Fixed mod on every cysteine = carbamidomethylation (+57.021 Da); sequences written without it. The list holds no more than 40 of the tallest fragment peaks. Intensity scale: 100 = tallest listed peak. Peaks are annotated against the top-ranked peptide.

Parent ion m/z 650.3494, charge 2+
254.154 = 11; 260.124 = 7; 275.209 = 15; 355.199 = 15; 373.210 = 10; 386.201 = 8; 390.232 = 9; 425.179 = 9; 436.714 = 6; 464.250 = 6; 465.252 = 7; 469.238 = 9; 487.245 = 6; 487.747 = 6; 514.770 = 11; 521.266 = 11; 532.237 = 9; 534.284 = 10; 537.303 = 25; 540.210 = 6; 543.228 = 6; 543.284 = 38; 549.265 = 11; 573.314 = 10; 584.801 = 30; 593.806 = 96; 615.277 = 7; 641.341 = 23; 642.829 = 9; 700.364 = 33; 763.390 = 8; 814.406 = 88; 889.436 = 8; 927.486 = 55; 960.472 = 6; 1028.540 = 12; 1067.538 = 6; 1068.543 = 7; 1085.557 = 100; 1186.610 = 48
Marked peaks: b_3-H2O (254.154), internal TGT (260.124), y_2 (275.209), b_4-H2O (355.199), b_4 (373.210), internal GTLN (386.201), y_3 (390.232), internal NYF (425.179), y_7 2+ (464.250), y_8 2+ (514.770), y_9-H2O 2+ (534.284), y_4 (537.303), internal NYFD (540.210), y_9 2+ (543.284), y_10-H2O 2+ (584.801), y_10 2+ (593.806), p-H2O 2+ (641.341), y_5 (700.364), b_7 (763.390), y_6 (814.406), y_7 (927.486), y_8 (1028.540), y_9-H2O (1067.538), y_9-NH3 (1068.543), y_9 (1085.557), y_10 (1186.610)
Best candidate: ITGTLNYFDKK, 50% / ITGTINYFDKK, 50%
I/L variants: identical fragment masses.
Precursor neutral mass: 1298.684 Da

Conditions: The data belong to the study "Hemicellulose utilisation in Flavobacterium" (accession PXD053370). Species sampled: Flavobacterium sp. F52. Whole-cell proteomics of Flavobacterium strains grown on xyloglucan versus glucose as sole carbon source to identify the machinery for xyloglucan utilisation. Triplicate cultures were compared by label-free quantification, revealing an induced polysaccharide utilisation locus (XyGUL). Sample details: strain: DSM2064 (UW101); material: whole cells; medium: minimal A medium with xyloglucan. The proteins underwent trypsin digestion. Instrument | Orbitrap Fusion.